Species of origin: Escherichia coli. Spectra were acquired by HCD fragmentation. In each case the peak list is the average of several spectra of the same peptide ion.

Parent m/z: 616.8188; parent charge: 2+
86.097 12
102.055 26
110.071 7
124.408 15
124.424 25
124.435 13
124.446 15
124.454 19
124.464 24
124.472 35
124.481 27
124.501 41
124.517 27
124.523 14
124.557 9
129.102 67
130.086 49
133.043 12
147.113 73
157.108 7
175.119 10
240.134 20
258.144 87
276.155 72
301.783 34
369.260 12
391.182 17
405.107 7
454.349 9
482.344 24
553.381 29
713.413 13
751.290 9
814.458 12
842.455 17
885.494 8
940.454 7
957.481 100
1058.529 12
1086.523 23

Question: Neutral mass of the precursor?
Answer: 1231.623 Da, found by subtracting 1.00728 from the m/z and multiplying the difference by 2.

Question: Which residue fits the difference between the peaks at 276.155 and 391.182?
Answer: Gap 115.027: aspartate (D), residue mass 115.027.

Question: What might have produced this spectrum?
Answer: RVLIAC(cam)EDEK
Match probability: 99%

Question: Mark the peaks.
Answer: 147.113 y1 | 276.155 y2 | 391.182 y3 | 751.290 y6 | 369.260 b3 | 482.344 b4 | 553.381 b5 | 713.413 b6 | 842.455 b7 | 957.481 b8 | 1086.523 b9 | 129.102 y1-18 | 130.086 y1-17 | 258.144 y2-18 | 940.454 b8-17 | 454.349 a4 | 814.458 a7 | 1058.529 a9 | 405.107 int(C(cam)ED) | 86.097 Imm-L/I | 102.055 Imm-E | 133.043 Imm-C(cam)